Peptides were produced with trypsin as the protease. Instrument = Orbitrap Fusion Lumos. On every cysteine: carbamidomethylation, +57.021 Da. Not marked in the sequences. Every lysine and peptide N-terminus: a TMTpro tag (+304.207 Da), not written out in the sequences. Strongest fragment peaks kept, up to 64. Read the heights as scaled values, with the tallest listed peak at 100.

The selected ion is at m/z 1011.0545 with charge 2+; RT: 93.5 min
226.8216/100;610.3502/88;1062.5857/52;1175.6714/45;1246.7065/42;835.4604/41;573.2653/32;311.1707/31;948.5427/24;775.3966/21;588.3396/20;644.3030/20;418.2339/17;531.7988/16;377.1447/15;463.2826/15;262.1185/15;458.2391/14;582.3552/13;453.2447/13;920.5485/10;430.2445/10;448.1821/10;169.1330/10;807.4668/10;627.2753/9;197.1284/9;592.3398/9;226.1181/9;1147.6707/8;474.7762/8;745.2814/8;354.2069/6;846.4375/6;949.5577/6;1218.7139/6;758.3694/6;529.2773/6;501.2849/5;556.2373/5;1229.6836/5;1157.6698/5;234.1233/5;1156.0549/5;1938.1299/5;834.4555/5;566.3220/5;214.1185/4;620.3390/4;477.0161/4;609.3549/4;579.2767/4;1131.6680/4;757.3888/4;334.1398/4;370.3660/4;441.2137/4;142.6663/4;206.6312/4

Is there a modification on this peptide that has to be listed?
No, none to report.

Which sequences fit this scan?
GTFPQLNLAPVNFDAL
Match confidence: confident
Also possible: none close

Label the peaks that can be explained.
int PV-CO = 169.1330, int PV = 197.1284, int VN = 214.1185, int PQ = 226.1181, int NF-CO = 234.1233, int NF = 262.1185, int PVN = 311.1707, int FDA = 334.1398, int NFD = 377.1447, int NFDA = 448.1821, int PQLN = 453.2447, int PVNF = 458.2391, b2 = 463.2826, int PVNFD = 573.2653, y5 = 579.2767, a3 = 582.3552, b3-H2O = 592.3398, b3 = 610.3502, int PVNFDA = 644.3030, y7-H2O = 757.3888, y7-NH3 = 758.3694, y7 = 775.3966, a5 = 807.4668, b5 = 835.4604, y8 = 846.4375, a6 = 920.5485, b6 = 948.5427, b7 = 1062.5857, a8 = 1147.6707, b8-H2O = 1157.6698, b8 = 1175.6714, a9 = 1218.7139, b9-NH3 = 1229.6836, b9 = 1246.7065